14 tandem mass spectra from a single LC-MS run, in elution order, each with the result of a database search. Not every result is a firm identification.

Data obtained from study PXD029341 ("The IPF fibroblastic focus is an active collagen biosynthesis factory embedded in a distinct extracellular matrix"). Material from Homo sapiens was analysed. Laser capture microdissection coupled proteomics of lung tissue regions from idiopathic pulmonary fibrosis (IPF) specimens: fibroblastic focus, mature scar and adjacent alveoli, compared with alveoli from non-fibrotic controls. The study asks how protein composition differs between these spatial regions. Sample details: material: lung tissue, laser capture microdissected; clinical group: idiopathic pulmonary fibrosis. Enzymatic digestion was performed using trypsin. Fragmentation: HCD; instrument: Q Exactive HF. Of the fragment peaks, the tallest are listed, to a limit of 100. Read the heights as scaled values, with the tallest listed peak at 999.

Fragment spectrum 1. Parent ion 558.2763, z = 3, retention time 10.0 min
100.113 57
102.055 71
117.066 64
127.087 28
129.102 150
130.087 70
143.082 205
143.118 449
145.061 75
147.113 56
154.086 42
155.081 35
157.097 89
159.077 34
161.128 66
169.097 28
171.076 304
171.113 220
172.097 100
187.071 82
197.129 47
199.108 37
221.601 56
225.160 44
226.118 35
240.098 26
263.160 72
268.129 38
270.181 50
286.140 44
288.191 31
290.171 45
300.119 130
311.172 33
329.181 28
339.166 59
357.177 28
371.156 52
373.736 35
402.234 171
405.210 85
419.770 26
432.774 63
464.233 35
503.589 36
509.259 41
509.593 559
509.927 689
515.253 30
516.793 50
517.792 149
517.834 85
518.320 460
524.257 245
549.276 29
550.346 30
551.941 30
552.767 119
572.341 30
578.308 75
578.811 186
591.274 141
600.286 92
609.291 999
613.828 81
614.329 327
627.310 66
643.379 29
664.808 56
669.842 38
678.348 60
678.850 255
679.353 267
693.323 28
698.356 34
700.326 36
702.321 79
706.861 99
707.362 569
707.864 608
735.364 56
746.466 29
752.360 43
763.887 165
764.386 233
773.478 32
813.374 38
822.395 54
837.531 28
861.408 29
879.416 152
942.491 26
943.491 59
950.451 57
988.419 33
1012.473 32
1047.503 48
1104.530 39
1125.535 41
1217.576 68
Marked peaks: -
Leading candidate: no confident match

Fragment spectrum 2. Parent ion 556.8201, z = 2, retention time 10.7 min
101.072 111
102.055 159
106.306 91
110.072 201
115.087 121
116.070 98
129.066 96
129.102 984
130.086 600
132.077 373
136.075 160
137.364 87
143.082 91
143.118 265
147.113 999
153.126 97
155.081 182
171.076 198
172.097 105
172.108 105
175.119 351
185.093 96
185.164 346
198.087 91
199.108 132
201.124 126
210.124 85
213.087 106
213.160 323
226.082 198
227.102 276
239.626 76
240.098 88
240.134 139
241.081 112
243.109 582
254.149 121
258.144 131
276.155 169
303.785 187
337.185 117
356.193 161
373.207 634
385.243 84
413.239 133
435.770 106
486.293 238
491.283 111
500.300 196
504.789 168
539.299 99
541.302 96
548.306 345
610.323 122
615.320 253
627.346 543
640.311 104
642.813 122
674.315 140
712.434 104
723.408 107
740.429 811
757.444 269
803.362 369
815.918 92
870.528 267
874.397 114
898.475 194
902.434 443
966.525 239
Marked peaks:
101.07,imm(Q)
102.06,imm(E)
129.10,y1-H2O
130.09,y1-NH3
147.11,y1
199.11,int(PE-CO)
226.08,b2-NH3
227.10,int(PE)
243.11,b2
258.14,y2-H2O
276.16,y2
356.19,b3
373.21,y3
385.24,int(LK[+14.0157]E)
435.77,y7(2+)
486.29,y4
491.28,y8-NH3(2+)
548.31,precursor-NH3(2+)
610.32,b5-NH3
627.35,b5
712.43,a6
723.41,b6-NH3
740.43,b6
757.44,y6
870.53,y7
966.53,b8
Leading candidate: NQLK[+14.0157]ELPEK (0.75) / NQLKE[+14.0157]LPEK (0.15)

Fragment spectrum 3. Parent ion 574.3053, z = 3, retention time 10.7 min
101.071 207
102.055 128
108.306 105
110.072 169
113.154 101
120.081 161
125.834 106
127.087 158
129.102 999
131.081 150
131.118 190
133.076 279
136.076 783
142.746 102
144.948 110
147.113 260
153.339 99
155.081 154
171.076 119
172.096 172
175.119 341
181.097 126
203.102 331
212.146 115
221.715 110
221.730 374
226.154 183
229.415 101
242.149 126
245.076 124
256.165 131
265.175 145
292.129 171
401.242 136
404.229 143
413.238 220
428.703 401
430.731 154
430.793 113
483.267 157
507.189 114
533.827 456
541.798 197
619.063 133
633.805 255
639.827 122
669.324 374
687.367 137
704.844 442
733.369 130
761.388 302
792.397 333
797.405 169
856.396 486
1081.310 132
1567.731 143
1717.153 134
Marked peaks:
102.06,imm(E)
136.08,imm(Y)
175.12,y1
256.17,int(ALA)
292.13,int(AGY)
430.73,y7(2+)
633.81,y11(2+)
669.32,y12(2+)
704.84,y13(2+)
761.39,y6
Leading candidate: KALAAAGYDVEK[+14.0157]NNSR (0.30) / KALAAAGYDVE[+14.0157]KNNSR (0.05)

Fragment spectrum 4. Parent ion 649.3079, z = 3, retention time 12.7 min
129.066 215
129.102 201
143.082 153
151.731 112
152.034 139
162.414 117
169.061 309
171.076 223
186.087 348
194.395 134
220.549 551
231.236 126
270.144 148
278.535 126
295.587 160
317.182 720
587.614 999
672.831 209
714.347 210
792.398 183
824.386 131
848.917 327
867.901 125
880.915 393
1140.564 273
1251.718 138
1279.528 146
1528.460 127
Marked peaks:
129.10,y1-H2O
169.06,b2-NH3
186.09,b2
270.14,int(P[+15.9949]GV)
317.18,y3
587.61,y18(3+)
672.83,y14(2+)
792.40,y17-CH4SO(2+)
824.39,y17(2+)
848.92,y18-CH4SO(2+)
880.92,y18(2+)
1140.56,y12
Leading candidate: GQP[+15.9949]GVM[+15.9949]GFP[+15.9949]GPKGANGEP[+15.9949]GK (0.35)

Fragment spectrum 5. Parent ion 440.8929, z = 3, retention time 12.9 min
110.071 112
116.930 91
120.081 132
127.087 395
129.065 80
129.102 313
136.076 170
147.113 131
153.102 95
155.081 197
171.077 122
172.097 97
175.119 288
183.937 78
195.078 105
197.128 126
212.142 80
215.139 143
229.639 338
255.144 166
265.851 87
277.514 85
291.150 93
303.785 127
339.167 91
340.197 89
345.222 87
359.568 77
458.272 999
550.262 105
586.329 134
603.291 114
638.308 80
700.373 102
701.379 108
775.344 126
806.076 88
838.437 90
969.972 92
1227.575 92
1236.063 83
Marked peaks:
127.09,a2
129.07,int(AG)
155.08,b2
171.08,int(P[+15.9949]G)
175.12,y1
229.64,y4(2+)
339.17,int(P[+15.9949]GPA)
345.22,y3
458.27,y4
550.26,b7
586.33,y6
603.29,b8-H2O
700.37,y7
Leading candidate: GPP[+15.9949]GPAGANGAP[+15.9949]GLR (0.65) / GPPGP[+15.9949]AGANGAP[+15.9949]GLR (0.05)

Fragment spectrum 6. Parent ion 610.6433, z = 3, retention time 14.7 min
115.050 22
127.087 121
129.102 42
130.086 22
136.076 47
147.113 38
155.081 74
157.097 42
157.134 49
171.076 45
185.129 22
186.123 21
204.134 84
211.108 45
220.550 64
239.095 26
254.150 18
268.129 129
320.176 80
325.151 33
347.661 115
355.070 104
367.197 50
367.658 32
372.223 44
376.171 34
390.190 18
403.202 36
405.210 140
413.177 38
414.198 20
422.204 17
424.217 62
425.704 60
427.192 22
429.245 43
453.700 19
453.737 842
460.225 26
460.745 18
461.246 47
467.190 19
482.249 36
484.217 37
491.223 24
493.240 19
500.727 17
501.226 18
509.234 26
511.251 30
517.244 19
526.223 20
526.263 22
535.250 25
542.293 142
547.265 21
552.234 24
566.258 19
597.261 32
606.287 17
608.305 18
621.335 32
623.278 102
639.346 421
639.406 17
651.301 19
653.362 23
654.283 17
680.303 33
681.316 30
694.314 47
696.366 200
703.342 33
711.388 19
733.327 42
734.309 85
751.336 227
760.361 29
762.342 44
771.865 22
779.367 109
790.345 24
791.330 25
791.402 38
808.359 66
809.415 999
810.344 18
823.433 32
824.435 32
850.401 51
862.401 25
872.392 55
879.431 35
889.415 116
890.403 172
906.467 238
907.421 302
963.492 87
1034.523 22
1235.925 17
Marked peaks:
127.09,int(GP-CO)
129.10,y1-H2O
130.09,y1-NH3
147.11,y1
155.08,int(GP)
171.08,int(P[+15.9949]G)
186.12,y2-H2O
204.13,y2
211.11,int(PP[+15.9949])
268.13,int(GPP[+15.9949])
320.18,y7(2+)
325.15,int(GPP[+15.9949]G)
372.22,y4
405.21,y9(2+)
429.25,y5
453.74,y10(2+)
482.25,y11(2+)
493.24,int(PP[+15.9949]GPAG)
509.23,int(PP[+15.9949]GPSG)
535.25,int(PP[+15.9949]GPP[+15.9949]G)
542.29,y6
639.35,y7
696.37,y8
809.42,y9
906.47,y10
963.49,y11
Leading candidate: TGPP[+15.9949]GPSGISGPP[+15.9949]GPP[+15.9949]GPAGK (0.35)

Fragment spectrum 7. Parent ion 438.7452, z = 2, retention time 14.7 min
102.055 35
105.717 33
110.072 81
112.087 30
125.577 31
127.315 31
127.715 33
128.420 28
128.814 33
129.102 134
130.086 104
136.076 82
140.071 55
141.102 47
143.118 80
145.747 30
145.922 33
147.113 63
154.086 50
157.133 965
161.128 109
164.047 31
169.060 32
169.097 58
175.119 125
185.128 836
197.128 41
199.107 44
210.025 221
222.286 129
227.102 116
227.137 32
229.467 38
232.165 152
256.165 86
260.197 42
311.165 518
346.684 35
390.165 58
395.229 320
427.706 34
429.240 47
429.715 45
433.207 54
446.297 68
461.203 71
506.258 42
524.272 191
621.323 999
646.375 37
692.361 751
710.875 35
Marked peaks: -
Leading candidate: none found

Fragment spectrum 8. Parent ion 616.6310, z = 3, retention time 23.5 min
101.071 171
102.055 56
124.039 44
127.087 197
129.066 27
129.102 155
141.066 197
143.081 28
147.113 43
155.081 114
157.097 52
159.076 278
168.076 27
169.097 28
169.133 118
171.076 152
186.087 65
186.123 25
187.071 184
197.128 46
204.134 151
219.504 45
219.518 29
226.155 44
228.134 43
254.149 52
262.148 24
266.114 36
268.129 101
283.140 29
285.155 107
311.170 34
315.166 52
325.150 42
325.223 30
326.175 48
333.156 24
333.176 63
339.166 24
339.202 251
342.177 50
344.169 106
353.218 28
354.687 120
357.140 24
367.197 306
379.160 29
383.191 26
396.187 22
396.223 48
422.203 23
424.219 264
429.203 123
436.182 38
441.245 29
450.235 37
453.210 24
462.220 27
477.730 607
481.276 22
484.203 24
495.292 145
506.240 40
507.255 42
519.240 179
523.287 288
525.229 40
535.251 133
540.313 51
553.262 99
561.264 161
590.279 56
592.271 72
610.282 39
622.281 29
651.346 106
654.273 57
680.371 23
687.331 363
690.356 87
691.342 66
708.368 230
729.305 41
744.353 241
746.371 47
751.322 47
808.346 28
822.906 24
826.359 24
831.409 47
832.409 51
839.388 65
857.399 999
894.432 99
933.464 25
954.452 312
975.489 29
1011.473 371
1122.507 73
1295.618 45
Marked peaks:
101.07,imm(Q)
102.06,imm(E)
127.09,int(GP-CO)
129.07,int(AG)
129.10,y1-H2O
143.08,int(P[+15.9949]G-CO)
147.11,y1
155.08,int(GP)
157.10,int(VG)
159.08,a2
169.10,int(PA)
169.13,int(PV-CO)
171.08,int(P[+15.9949]G)
186.09,int(QG)
186.12,y2-H2O
187.07,b2
197.13,int(PV)
204.13,y2
228.13,int(VQ)
254.15,int(GPV)
268.13,int(P[+15.9949]GP)
283.14,int(QGP)
285.16,int(GVQ)
311.17,int(GPVG)
315.17,y3-H2O
325.15,int(GPP[+15.9949]G)
333.18,y3
339.17,int(P[+15.9949]GPA)
342.18,int(GVQG)
344.17,y7(2+)
353.22,int(PVGV)
357.14,b4
367.20,int(P[+15.9949]GPV)
396.19,int(QGPP[+15.9949])
424.22,int(P[+15.9949]GPVG)
429.20,y9(2+)
436.18,b5-H2O
462.22,y4
477.73,y10(2+)
481.28,int(PVGVQ)
484.20,int(PAGEE)
506.24,y11(2+)
519.24,y5
523.29,int(P[+15.9949]GPVGV)
525.23,int(P[+15.9949]GPAGE)
535.25,b6-H2O
553.26,b6
561.26,y12-H2O(2+)
590.28,y6
592.27,b7-H2O
610.28,b7
687.33,y7
691.34,b8-H2O
744.35,y8
746.37,y16(2+)
831.41,y18(2+)
839.39,y9-H2O
857.40,y9
894.43,b10
954.45,y10
1011.47,y11
1122.51,y12-NH3
1295.62,y14
Leading candidate: GEP[+15.9949]GPVGVQGPP[+15.9949]GPAGEEGK (0.70)

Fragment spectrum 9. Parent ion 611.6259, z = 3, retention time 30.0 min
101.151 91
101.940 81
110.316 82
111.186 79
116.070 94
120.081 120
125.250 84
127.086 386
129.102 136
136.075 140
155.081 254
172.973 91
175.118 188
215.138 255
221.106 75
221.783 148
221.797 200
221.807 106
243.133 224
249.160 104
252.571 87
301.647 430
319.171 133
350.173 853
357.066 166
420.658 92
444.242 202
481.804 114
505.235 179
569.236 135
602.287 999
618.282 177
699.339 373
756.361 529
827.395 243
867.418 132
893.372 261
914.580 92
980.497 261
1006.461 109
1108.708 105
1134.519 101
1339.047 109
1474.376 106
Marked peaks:
127.09,a2
155.08,b2
175.12,y1
301.65,y6(2+)
319.17,y3
350.17,y7(2+)
505.24,y5
569.24,b6
602.29,y6
699.34,y7
756.36,y8
827.40,y9
893.37,b10
1006.46,b11
1134.52,b13
Leading candidate: GPP[+15.9949]GPM[+15.9949]GPP[+15.9949]GLAGPPGESGR (0.45) / GPP[+15.9949]GP[+15.9949]MGPP[+15.9949]GLAGPPGESGR (0.15)

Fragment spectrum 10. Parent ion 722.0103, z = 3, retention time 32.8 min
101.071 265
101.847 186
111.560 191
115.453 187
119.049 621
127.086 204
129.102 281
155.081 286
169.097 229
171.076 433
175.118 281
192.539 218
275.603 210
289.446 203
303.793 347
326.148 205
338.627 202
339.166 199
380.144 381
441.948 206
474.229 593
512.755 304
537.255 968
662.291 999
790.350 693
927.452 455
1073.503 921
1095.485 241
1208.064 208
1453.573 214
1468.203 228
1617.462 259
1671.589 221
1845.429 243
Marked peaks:
101.07,a2
175.12,y1
339.17,int(AGPP[+15.9949])
474.23,y4
537.26,y10(2+)
662.29,y6
790.35,y7
1073.50,y10
Leading candidate: GAAGPP[+15.9949]GPP[+15.9949]GAAGTP[+15.9949]GLQGMP[+15.9949]GER (0.30)

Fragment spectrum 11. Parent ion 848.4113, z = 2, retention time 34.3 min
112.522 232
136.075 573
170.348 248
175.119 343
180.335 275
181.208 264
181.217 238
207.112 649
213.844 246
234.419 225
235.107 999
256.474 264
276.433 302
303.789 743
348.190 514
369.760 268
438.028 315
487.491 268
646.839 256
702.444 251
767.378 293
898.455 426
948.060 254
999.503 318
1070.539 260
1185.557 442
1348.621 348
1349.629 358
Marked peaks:
136.08,imm(Y)
207.11,a2
235.11,b2
348.19,b3
898.46,y7
999.50,y8
1070.54,y9
1185.56,y10
1348.62,y11
1349.63,y11 iso1
Leading candidate: YALYDATYETK[+14.0157]ESK (0.25) / YALYDATYETKE[+14.0157]SK (0.05) / YALYDATYE[+14.0157]TKESK (0.05)

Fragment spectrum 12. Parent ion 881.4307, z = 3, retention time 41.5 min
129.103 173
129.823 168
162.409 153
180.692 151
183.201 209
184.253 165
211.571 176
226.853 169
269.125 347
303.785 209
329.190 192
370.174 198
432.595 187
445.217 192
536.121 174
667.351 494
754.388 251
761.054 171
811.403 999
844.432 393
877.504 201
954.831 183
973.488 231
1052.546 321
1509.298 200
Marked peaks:
269.13,int(PGN)
329.19,y3
667.35,y7
754.39,y8
811.40,y9
844.43,y19(2+)
1052.55,y12
Leading candidate: GFPGNP[+15.9949]GAPGSPGPAGQQGAIGSP[+15.9949]GPAGPR (0.10) / GFPGNPGAP[+15.9949]GSPGPAGQQGAIGSP[+15.9949]GPAGPR (0.10) / GFP[+15.9949]GNPGAPGSPGPAGQQGAIGSP[+15.9949]GPAGPR (0.10)

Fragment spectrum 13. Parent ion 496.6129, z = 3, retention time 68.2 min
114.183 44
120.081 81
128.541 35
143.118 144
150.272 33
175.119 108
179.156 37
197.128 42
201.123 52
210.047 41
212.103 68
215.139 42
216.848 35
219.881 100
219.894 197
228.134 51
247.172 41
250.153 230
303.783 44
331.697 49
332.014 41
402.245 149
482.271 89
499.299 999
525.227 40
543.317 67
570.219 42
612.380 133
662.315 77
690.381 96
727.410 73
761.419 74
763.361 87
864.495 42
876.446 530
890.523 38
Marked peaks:
120.08,imm(F)
175.12,y1
197.13,b2-H2O
212.10,int(PN)
215.14,b2
228.13,int(NL)
250.15,y4(2+)
402.25,y3
482.27,y4-NH3
499.30,y4
543.32,b5
612.38,y5
690.38,b6
727.41,y6
761.42,b7
876.45,b8
Leading candidate: LTAK[+14.0157]DFADIPNLR (0.75) / LTAKD[+14.0157]FADIPNLR (0.15)

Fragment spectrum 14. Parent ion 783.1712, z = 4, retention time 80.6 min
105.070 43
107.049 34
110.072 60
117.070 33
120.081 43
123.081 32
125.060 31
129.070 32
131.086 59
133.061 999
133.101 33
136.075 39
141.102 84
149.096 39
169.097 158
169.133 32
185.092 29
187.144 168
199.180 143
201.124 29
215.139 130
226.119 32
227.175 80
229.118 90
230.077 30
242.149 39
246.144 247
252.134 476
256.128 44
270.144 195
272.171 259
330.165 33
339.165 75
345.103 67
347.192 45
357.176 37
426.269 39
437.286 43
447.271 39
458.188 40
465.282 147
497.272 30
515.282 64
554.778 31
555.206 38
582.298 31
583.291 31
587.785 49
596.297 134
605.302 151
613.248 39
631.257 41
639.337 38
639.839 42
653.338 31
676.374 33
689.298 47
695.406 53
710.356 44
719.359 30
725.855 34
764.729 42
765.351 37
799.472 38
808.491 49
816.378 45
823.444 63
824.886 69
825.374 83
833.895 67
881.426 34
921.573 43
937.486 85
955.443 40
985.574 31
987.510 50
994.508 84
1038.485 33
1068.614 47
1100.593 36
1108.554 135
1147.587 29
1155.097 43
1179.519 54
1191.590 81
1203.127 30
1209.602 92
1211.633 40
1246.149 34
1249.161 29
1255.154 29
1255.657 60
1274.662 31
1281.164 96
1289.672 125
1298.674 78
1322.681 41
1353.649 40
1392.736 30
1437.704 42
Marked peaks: -
Leading candidate: unknown